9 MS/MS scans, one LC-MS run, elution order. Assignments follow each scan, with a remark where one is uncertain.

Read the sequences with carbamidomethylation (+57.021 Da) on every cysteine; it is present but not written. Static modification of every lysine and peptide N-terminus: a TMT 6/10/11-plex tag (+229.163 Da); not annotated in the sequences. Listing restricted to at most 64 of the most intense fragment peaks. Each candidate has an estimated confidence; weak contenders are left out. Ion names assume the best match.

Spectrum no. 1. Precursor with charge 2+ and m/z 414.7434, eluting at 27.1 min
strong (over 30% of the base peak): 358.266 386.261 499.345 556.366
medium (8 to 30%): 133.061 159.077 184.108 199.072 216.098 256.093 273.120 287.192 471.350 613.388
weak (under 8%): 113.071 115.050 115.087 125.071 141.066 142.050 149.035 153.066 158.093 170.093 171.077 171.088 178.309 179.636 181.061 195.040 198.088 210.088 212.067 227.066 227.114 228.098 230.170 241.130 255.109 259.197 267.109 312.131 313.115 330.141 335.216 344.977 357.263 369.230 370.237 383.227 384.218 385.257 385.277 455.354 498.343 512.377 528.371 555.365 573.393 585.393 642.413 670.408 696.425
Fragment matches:
- b2+, 386.26
- a2+, 358.27
- b3+, 499.35
- b4+, 556.37
- y3+, 273.12
- b1+, 287.19
- b5+, 613.39
- a3+, 471.35
- y2-NH3+, 199.07
- y3-NH3+, 256.09
- y1+, 133.06
- y2+, 216.10
- whole tag, 230.17
- a5+, 585.39
- y4+, 330.14
- internal-GT[Dehydrated], 141.07
- y2-H2O+, 198.09
- y1-H2O+, 115.05
- a1+, 259.20
- internal-GT[Dehydrated]-CO, 113.07
- y3-H2O+, 255.11
- y4-NH3+, 313.12
- a4+, 528.37
- b6+, 696.43
- y4-H2O+, 312.13
Possible identities:
1. GVLGGT[Dehydrated]N (fairly high, 90%)
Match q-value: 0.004

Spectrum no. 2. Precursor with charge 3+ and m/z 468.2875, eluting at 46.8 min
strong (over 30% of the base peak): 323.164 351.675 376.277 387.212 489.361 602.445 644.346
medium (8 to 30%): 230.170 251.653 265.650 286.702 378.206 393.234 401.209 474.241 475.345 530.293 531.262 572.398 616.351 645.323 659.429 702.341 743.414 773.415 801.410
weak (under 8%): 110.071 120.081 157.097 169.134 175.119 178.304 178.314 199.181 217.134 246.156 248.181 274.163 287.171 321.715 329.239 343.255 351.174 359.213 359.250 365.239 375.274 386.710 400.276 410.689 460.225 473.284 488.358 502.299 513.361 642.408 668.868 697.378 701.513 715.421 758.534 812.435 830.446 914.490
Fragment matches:
- y1+, 376.28
- b4+, 644.35
- whole tag, 230.17
- y3+, 572.40
- y2+, 475.35
- b3+, 531.26
- b2+, 474.24
- a4+, 616.35
- y3++, 286.70
- b5+, 743.41
- y4+, 659.43
- b1+, 359.21
- y4-NH3+, 642.41
- a5+, 715.42
- b6+, 830.45
- b6-H2O+, 812.44
- y1-NH3+, 359.25
Possible identities:
1. EDGIVSPVK as its M+1 isotope (high, 99%)
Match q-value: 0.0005

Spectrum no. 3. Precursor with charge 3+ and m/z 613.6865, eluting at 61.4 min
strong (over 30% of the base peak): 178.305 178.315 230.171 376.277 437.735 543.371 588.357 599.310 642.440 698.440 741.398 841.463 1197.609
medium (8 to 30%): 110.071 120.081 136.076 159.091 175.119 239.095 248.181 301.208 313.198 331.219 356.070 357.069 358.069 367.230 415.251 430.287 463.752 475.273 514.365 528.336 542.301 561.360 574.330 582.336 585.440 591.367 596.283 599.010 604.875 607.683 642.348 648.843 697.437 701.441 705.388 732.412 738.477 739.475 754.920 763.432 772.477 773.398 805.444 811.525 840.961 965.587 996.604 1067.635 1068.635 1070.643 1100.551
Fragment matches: no assignments
Possible identities: none found

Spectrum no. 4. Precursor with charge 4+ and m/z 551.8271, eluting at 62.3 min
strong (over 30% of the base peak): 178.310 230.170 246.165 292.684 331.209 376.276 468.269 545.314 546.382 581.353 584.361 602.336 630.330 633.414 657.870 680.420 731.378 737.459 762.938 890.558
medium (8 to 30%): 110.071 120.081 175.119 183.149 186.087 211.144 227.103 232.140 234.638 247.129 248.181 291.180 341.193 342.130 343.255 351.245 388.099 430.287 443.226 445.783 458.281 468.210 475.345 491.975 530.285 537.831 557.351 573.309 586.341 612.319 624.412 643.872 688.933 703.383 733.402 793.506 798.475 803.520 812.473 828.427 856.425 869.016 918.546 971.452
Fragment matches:
- b5+, 731.38
- b8++, 657.87
- whole tag, 230.17
- y4+, 468.27
- b4+, 602.34
- y11++, 737.46
- y5+, 581.35
- y8+, 890.56
- b10++, 762.94
- b3+, 545.31
- y6+, 680.42
- y3+, 331.21
- internal-PEK, 584.36
- y4++, 234.64
- b11++, 812.47
- Imm-H, 110.07
- a5+, 703.38
- y9++, 624.41
- y1+, 175.12
- b1+, 343.26
- b2+, 430.29
- internal-PL, 211.14
- internal-EP, 227.10
- y8++, 445.78
- b12++, 869.02
- y10++, 688.93
- internal-PL-CO, 183.15
- y7+, 793.51
- y11+++, 491.98
- y5++, 291.18
- b6+, 828.43
- y2+, 232.14
Possible identities:
1. LSN[Deamidated]GEPEKPLVIHVGR (high, 99%)
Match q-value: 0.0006

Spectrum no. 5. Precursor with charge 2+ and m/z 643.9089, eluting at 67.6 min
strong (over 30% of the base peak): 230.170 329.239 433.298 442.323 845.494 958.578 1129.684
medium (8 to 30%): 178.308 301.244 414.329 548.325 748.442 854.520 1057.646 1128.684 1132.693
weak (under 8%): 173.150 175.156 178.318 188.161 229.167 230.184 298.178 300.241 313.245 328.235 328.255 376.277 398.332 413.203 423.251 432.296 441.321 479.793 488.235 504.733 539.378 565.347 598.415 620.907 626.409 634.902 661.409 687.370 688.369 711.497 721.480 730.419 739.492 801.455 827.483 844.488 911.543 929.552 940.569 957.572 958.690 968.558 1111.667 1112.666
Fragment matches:
- y6+, 845.49
- b1+, 329.24
- b2+, 442.32
- y2+, 433.30
- whole tag, 230.17
- y7+, 958.58
- a1+, 301.24
- b6+, 854.52
- y3+, 548.33
- y5+, 748.44
- a2+, 414.33
- y4+, 661.41
- b4+, 626.41
- y6++, 423.25
- b5+, 739.49
- y1+, 376.28
- y7++, 479.79
- y6-H2O+, 827.48
- a5+, 711.50
- precursor-H2O++, 634.90
- internal-PSLN[Deamidated], 413.20
- b7+, 911.54
- y7-H2O+, 940.57
- b3+, 539.38
- a4+, 598.42
- internal-LPS, 298.18
- b5-H2O+, 721.48
Possible identities:
1. VLPSLN[Deamidated]GK (high, 99%)
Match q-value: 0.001

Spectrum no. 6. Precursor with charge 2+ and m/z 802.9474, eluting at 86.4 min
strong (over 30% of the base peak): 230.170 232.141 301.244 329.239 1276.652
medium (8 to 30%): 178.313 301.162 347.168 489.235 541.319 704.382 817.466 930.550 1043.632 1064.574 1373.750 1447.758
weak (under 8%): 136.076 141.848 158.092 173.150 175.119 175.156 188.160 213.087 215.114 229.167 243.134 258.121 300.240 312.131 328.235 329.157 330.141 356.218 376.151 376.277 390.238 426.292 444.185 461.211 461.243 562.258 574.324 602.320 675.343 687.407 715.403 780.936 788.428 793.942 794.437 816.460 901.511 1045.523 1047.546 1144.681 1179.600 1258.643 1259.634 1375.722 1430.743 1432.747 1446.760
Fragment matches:
- y2+, 232.14
- y11+, 1276.65
- whole tag, 230.17
- b1+, 329.24
- a1+, 301.24
- y9+, 1064.57
- b3+, 541.32
- b5+, 817.47
- b6+, 930.55
- y3+, 347.17
- b10+, 1373.75
- b4+, 704.38
- internal-PDYL, 489.24
- b7+, 1043.63
- internal-PDY, 376.15
- y1+, 175.12
- y3-H2O+, 329.16
- internal-PDYLL, 602.32
- y7+, 788.43
- precursor-NH3++, 794.44
- y5+, 562.26
- y11-NH3+, 1259.63
- y6+, 675.34
- internal-PDYLLL, 715.40
- y8+, 901.51
- y3-NH3+, 330.14
- y1-NH3+, 158.09
- y10+, 1179.60
- y4-NH3+, 444.19
- y4+, 461.21
- y2-NH3+, 215.11
- precursor-H2O++, 793.94
- internal-PD, 213.09
- y9-NH3+, 1047.55
- y11-H2O+, 1258.64
- b8+, 1144.68
- Imm-Y, 136.08
- b2+, 426.29
- internal-YLL, 390.24
Possible identities:
1. VPDYLLLTNN[Deamidated]GR (high, 99%)
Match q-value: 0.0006

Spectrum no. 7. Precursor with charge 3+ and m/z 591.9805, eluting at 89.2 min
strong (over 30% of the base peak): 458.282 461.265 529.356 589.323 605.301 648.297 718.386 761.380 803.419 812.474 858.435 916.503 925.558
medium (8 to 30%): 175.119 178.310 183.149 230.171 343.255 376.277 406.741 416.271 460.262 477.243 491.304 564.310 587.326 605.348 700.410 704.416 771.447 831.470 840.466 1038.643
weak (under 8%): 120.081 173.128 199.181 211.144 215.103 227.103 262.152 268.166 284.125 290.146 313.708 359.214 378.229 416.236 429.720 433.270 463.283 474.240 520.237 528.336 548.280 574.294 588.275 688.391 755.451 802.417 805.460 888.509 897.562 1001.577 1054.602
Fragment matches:
- b5+, 803.42
- y6+, 648.30
- y8+, 858.44
- b6+, 916.50
- b2+, 458.28
- y7+, 761.38
- b3+, 589.32
- y1+, 175.12
- whole tag, 230.17
- b1+, 343.26
- y2+, 290.15
- b4+, 688.39
- y4+, 520.24
- y8++, 429.72
- a6+, 888.51
- internal-PLG, 268.17
Possible identities:
1. IN[Deamidated]MVDLPLGATEDR (high, 99%)
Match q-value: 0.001

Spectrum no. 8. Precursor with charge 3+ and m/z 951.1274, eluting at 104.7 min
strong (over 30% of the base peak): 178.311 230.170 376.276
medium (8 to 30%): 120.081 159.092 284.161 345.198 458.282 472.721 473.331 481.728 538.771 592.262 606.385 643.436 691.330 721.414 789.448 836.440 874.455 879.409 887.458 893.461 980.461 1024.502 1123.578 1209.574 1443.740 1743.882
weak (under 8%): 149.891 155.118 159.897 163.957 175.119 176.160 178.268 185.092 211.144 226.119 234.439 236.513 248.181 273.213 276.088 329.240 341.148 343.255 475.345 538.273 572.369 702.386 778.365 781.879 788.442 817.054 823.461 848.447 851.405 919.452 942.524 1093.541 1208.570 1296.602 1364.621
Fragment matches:
- y1+, 376.28
- whole tag, 230.17
- y6+, 893.46
- y7+, 1024.50
- b4+, 691.33
- y4+, 721.41
- y3+, 606.39
- b9+ 13C, 1209.57
- b7+, 980.46
- y5+, 836.44
- b3+, 592.26
- y8+, 1123.58
- b6+, 879.41
- b8+, 1093.54
- b9+, 1208.57
- y2+, 475.35
- b5+, 778.37
- b11-H2O+, 1364.62
Possible identities:
1. CSDVSTTIDSSLTMVMGDDMVK as its M+1 isotope (high, 99%)
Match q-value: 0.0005

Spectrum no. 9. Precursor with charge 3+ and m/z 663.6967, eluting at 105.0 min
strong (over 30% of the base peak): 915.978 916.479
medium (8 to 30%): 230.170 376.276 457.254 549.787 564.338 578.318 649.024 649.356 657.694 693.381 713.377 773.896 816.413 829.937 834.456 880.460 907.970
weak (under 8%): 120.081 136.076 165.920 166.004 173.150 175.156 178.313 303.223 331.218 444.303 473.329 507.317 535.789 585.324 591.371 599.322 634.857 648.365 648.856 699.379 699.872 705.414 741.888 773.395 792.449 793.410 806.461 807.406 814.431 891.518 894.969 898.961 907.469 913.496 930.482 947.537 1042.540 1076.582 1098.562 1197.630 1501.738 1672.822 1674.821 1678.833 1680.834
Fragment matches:
- whole tag, 230.17
- y8++, 578.32
- y3+, 564.34
- y1+, 376.28
- y12++, 829.94
- b5+, 834.46
- precursor-H2O+++, 657.69
- y4+, 693.38
- y11++ 13C, 773.90
- b1+, 331.22
- y11++, 773.40
- b2+, 444.30
- y6+, 891.52
- b4+, 705.41
- b3+, 591.37
- b7+, 1098.56
- y5+, 792.45
- Imm-F, 120.08
- a5+, 806.46
- y2+, 507.32
- b6+, 947.54
- a1+, 303.22
- y7+, 1042.54
- b8+, 1197.63
Possible identities:
1. TLFNELEVVEGMK, carrying a sodium ion in place of a proton (+21.982 Da) at an undetermined site (fairly high, 90%)

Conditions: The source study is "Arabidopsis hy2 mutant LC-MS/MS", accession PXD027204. The sample was sourced from Arabidopsis thaliana. The sample: strain: Col-4; material: seedlings; genotype: wild type; medium: half-strength Murashige and Skoog, 1% sucrose, agar; fraction: 5. The digesting enzyme was trypsin. Recorded with HCD fragmentation (instrument: Orbitrap Fusion Lumos).